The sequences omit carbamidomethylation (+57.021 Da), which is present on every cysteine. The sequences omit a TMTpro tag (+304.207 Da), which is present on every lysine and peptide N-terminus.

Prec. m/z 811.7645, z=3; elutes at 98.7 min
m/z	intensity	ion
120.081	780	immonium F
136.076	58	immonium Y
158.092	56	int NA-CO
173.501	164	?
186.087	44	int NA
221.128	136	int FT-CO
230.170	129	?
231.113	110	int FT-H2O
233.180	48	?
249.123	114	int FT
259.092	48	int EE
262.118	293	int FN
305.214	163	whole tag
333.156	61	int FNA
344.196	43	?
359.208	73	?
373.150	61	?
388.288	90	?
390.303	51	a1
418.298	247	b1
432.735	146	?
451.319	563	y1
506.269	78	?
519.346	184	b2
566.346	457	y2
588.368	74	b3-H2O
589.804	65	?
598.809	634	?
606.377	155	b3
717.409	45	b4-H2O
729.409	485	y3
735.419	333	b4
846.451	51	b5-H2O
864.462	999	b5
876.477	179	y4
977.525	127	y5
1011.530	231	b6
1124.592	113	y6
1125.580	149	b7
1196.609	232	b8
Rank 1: LTSEEFNAIFTFYDK (99%)
Modifications: only the fixed ones
Calculated monoisotopic mass: 2432.2761 Da
Error: -1.8 ppm
Share of listed intensity explained: 81%
Backbone bonds with an ion: 14 of 14
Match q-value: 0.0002
Measured neutral mass: 2432.272 Da
Order not shown by the fragments: none

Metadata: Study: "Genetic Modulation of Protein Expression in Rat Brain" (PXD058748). In terms of species, the sample is from Rattus norvegicus. Experimental condition: material: whole brain. The protein sample was treated with trypsin for digestion. Fragment spectra were generated by HCD and measured on Orbitrap Fusion.